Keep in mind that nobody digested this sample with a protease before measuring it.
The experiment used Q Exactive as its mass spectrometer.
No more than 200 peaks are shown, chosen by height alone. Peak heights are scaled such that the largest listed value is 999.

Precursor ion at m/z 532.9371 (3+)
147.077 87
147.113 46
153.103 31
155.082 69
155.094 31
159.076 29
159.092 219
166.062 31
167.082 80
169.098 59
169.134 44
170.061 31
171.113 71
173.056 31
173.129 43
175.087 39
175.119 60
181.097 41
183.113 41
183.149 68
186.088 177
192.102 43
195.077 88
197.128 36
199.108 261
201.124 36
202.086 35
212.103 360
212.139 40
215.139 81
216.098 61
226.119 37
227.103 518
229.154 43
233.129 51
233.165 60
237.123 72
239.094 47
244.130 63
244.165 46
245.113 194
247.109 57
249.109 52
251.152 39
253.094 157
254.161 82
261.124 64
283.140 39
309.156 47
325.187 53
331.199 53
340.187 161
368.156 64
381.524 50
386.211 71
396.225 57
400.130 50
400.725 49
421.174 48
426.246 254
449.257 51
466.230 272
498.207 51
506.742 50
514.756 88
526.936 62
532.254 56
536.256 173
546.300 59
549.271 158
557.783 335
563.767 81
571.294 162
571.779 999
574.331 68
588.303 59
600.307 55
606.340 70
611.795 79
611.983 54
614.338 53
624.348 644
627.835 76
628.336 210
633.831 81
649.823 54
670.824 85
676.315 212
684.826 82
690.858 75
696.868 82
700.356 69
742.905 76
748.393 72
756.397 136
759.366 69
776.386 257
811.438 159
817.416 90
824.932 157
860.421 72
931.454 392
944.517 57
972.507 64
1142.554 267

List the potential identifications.
1. APNLHFHNPNPEIP, 99%

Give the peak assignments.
[(169.098, "b_2"), (229.154, "y_2"), (283.140, "b_3"), (309.156, "PNP internal"), (325.187, "PNL internal"), (340.187, "y_3-H2O"), (396.225, "b_4"), (466.230, "b_8 2+"), (514.756, "b_9 2+"), (526.936, "p-H2O 3+"), (571.779, "b_10 2+"), (611.795, "b_11-NH3 2+"), (676.315, "b_12-NH3 2+"), (684.826, "b_12 2+"), (817.416, "b_7"), (931.454, "b_8"), (1142.554, "b_10")]

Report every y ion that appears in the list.
y2.

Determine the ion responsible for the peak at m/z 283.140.
That peak, m/z 283.140, is b_3: the first 3 residues (APN), charge 1+.

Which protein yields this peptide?
Fatty acid synthase (Fasn, P19096, Mus musculus), residues 354 to 367.